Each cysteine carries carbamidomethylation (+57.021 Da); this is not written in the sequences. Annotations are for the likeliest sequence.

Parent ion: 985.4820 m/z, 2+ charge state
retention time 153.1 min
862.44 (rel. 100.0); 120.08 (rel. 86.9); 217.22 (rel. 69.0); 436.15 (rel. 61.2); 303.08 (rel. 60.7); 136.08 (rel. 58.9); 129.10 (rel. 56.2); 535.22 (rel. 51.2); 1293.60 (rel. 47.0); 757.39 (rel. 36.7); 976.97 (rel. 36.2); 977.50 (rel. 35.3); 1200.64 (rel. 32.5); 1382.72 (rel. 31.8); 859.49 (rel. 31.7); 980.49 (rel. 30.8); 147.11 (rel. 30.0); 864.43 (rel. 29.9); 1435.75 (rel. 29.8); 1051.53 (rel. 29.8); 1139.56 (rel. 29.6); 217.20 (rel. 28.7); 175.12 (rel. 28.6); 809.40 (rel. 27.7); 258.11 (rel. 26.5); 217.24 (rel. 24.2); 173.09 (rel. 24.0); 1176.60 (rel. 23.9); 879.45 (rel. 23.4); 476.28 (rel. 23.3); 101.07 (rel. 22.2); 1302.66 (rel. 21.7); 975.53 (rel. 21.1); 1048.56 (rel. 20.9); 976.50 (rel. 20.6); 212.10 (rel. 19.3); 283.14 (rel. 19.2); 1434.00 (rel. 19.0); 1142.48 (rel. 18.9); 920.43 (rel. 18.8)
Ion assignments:
147.11	y1
864.43	y9
977.50	y10
1048.56	y11
1176.60	y12
1435.75	y14
436.15	b3
535.22	b4
129.10	y1-H2O
809.40	b15-H2O++
976.97	precursor-NH3++
101.07	Imm-Q
120.08	Imm-F
Interpretation: [Acetyl]-MDFVMKQALGGATKDMGK
P(correct): 0.90
PTMs: acetylation on the N-terminus | Elemental formula: C84H140N22O26S3 | Calculated mass: 1968.9471 Da | Error: +1.2 ppm | Intensity explained: 36% | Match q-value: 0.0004 | Source protein: Complexin-2 (CPLX2, Q6PUV4) | Location: 1-18 | Species: Homo sapiens | Precursor neutral mass: 1968.949 Da | Order not shown by the fragments: M1-F3, M5-K6, G10-G17

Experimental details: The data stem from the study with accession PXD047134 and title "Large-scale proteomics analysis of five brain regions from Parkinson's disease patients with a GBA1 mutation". Origin (species): Homo sapiens. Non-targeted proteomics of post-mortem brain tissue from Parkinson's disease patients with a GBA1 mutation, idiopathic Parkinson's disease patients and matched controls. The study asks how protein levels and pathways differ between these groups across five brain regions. Recorded for this sample: material: brain tissue; clinical group: idiopathic Parkinson's disease. Enzymatic digestion was performed using trypsin. Instrument: Q Exactive HF; fragmentation: HCD.